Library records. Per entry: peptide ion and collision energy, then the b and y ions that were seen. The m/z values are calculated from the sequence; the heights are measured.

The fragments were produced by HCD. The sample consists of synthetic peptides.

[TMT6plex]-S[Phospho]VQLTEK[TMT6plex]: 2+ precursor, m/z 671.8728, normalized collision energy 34
[967.4699,4%][b6]  [946.5771,39%][y6]  [847.5087,42%][y5]
[737.3796,15%][b4]  [719.4501,54%][y4]  [624.2955,31%][b3]
[606.3660,94%][y3]  [505.3183,46%][y2]  [496.2370,3%][b2]
[397.1686,63%][b1]  [376.2757,100%][y1]

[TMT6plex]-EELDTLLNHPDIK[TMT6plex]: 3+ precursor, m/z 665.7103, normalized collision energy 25
[1294.6841,5%][b9]  [1157.6251,36%][b8]  [1043.5822,14%][b7]
[952.5413,5%][y6]  [930.4982,17%][b6]  [838.4984,5%][y5]
[818.9590,2%][y12^2]  [817.4141,10%][b5]  [810.4276,2%][b12^2]
[753.8855,7%][b11^2]  [716.3664,14%][b4]  [701.4395,100%][y4]
[647.8456,50%][b9^2]  [640.3822,17%][y9^2]  [604.3867,7%][y3]
[533.3163,5%][y7^2]  [489.3598,14%][y2]  [476.7743,10%][y6^2]
[419.7528,19%][y5^2]  [376.2757,7%][y1]  [351.2234,14%][y4^2]

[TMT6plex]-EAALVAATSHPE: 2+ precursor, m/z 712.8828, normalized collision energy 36
[1043.5934,7%][b9]  [956.5614,12%][b8]  [855.5137,19%][b7]
[784.4766,24%][b6]  [713.4395,37%][b5]  [641.2889,1%][y6]
[614.3711,33%][b4]  [590.8298,7%][b10^2]  [570.2518,2%][y5]
[501.2870,16%][b3]  [469.2041,3%][y4]  [430.2499,7%][b2]
[382.1721,13%][y3]  [359.2128,10%][b1]  [245.1132,100%][y2]
[148.0604,1%][y1]

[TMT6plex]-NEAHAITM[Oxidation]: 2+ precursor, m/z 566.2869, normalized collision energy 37
[865.4730,5%][b6]  [752.3889,24%][b5]  [681.3517,28%][b4]
[544.2928,58%][b3]  [483.7639,2%][b7^2]  [473.2557,14%][b2]
[433.2401,5%][b6^2]  [380.1850,1%][y3]  [376.6981,48%][b5^2]
[344.2131,2%][b1]  [341.1795,100%][b4^2]  [267.1009,21%][y2]
[166.0532,11%][y1]

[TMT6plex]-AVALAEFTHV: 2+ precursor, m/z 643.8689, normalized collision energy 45
[931.5450,5%][b7]  [784.4766,46%][b6]  [655.4340,53%][b5]
[584.3969,72%][b4]  [471.3128,100%][b3]  [400.2757,63%][b2]
[356.1928,6%][y3]  [301.2073,60%][b1]  [255.1452,66%][y2]

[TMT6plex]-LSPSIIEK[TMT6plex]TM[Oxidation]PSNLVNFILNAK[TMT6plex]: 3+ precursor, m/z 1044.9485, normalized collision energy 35
[1558.9154,37%][y12]  [1352.2797,16%][y20^2]  [1260.7877,11%][y9]
[1203.6952,11%][y17^2]  [1173.6608,21%][b17^2]  [1147.7036,32%][y8]
[1100.1266,16%][b16^2]  [1082.6318,11%][y15^2]  [1048.6353,68%][y7]
[1043.1051,26%][b15^2]  [993.5709,37%][b14^2]  [969.5818,21%][b7]
[937.0289,21%][b13^2]  [934.5923,26%][y6]  [840.5392,16%][b6]
[787.9650,42%][b10^2]  [787.5239,26%][y5]  [779.9614,11%][y12^2]
[727.4551,16%][b5]  [714.4473,47%][b9^2]  [674.4398,74%][y4]
[663.9235,26%][b8^2]  [614.3711,11%][b4]  [561.3558,58%][y3]
[447.3128,32%][y2]  [430.2863,68%][b2]  [376.2757,100%][y1]
[343.2543,74%][b1]

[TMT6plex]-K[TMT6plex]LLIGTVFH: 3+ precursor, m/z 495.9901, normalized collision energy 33
[1183.8179,1%][b7]  [1084.7494,3%][b6]  [926.6803,1%][b4]
[813.5963,1%][b3]  [673.3668,1%][y6]  [665.9468,27%][b8^2]
[592.4125,72%][b7^2]  [587.4281,1%][b1]  [560.2827,2%][y5]
[542.8784,100%][b6^2]  [492.3545,20%][b5^2]  [463.8438,13%][b4^2]
[407.3018,17%][b3^2]  [402.2136,1%][y3]  [350.7597,6%][b2^2]
[303.1452,21%][y2]  [294.2177,4%][b1^2]  [156.0768,97%][y1]

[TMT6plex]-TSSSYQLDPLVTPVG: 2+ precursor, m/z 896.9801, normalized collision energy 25
[1521.7998,33%][b12]  [1420.7521,40%][b11]  [1321.6837,17%][b10]
[1111.5469,89%][b8]  [996.5200,16%][b7]  [883.4359,9%][b6]
[755.3773,6%][b5]  [682.4134,10%][y7]  [373.2082,73%][y4]
[272.1605,100%][y3]  [175.1077,7%][y2]

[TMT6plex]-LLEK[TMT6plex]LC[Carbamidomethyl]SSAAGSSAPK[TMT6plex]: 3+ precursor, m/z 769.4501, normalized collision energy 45
[1389.8176,3%][b8]  [1364.7041,2%][y12]  [1251.6201,3%][y11]
[1091.5895,4%][y10]  [1055.7229,4%][b5]  [1004.5574,4%][y9]
[942.6389,8%][b4]  [917.5254,4%][y8]  [846.4882,7%][y7]
[838.4763,3%][b12^2]  [794.9603,6%][b11^2]  [775.4511,14%][y6]
[766.4495,11%][b10^2]  [730.9310,9%][b9^2]  [718.4297,7%][y5]
[695.4124,16%][b8^2]  [651.8964,9%][b7^2]  [631.3976,8%][y4]
[608.3804,10%][b6^2]  [585.3809,29%][b3]  [544.3656,11%][y3]
[528.3651,10%][b5^2]  [473.3285,100%][y2]  [471.8231,13%][b4^2]
[456.3383,25%][b2]  [376.2757,58%][y1]  [343.2543,51%][b1]
[316.2025,14%][y4^2]  [237.1679,3%][y2^2]

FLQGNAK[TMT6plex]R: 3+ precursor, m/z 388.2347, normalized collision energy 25
[508.3141,35%][y7^2]  [451.7721,100%][y6^2]  [387.7428,27%][y5^2]
[261.1598,4%][b2]  [175.1190,2%][y1]